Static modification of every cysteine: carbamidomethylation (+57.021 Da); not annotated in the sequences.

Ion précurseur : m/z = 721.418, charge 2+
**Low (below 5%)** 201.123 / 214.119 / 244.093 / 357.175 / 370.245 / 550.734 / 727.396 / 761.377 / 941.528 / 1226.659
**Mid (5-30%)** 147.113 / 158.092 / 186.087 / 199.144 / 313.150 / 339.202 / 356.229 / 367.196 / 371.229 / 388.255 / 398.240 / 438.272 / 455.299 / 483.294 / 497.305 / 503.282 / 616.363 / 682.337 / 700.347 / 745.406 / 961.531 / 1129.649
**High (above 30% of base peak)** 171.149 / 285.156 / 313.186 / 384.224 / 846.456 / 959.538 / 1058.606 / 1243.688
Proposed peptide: VVNAVLTQ[+0.9840]IDQIK (confidence 99%)
Modifications: deamidation on Q8; Molecular formula: C64H112N16O21; From protein: Pachytene checkpoint protein 2 homolog (TRIP13, Q15645); Position in protein: 276-288; Precursor neutral mass: 1440.821 Da; Residues the ladder does not order: Q11-I12
Assigned peaks: 147.113 y1, 158.092 int. NA-CO, 171.149 a2, 186.087 int. NA, 199.144 b2, 214.119 int. VN, 244.093 int. DQ, 285.156 int. VNA, 313.186 b3, 356.229 a4, 357.175 int. IDQ, 367.196 b4-NH3, 370.245 y3-H2O, 371.229 y3-NH3, 384.224 b4, 388.255 y3, 398.240 int. NAVL, 455.299 a5, 483.294 b5, 503.282 y4, 616.363 y5, 727.396 y6-H2O, 745.406 y6, 846.456 y7, 941.528 y8-H2O, 959.538 y8, 1058.606 y9, 1129.649 y10, 1226.659 y11-NH3, 1243.688 y11

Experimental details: Source species: Homo sapiens. The sample: run type: fraction series; strain: HEK293; material: cells; fraction: 14. The proteins underwent trypsin digestion. Fragmentation method: HCD.